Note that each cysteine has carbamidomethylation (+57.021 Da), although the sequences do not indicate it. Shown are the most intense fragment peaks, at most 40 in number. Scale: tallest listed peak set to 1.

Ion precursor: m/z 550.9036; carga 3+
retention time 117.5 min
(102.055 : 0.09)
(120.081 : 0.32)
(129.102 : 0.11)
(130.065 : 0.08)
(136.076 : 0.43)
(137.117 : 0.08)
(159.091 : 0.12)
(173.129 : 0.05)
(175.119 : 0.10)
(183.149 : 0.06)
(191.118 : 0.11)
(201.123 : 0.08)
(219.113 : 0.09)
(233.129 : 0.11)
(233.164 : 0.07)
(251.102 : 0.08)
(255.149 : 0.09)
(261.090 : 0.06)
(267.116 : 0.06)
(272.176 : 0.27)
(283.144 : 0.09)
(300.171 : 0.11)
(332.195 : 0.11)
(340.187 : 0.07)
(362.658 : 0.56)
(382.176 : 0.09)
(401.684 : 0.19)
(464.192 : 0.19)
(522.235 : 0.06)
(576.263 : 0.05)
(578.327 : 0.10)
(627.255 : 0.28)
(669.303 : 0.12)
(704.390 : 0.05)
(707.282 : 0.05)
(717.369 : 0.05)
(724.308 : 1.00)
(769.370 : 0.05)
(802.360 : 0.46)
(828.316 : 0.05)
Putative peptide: AFYMEEGVPYCER
Probability correct: 99%
Monoisotopic mass: 1649.6854 Da; Precursor error: +2.2 ppm; Share of listed intensity explained: 55%; Bond coverage: 7 of 12; Protein match: PDZ and LIM domain protein 7 (PDLIM7, Q9NR12); Taxon: Homo sapiens; Neutral mass: 1649.689 Da; Residues the ladder does not order: A1-F2, M4-G7, C11-E12
Fragment matches: 175.119 (y1 +R), 464.192 (y3 +CE), 627.255 (y4 +Y), 724.308 (y5 +P), 362.658 (y5(2+)), 219.113 (b2 +AF), 382.176 (b3 +Y), 828.316 (b7), 707.282 (y5-NH3), 191.118 (a2), 261.090 (internal-ME), 102.055 (immonium E), 120.081 (immonium F), 136.076 (immonium Y)

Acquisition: Species of origin: Homo sapiens. The sample: material: FFPE prostate tissue; extract: whole cell protein extract; method: super-SILAC spike-in, SAX fractionation, Q Exactive. Protease used: trypsin. The method of fragmentation was HCD.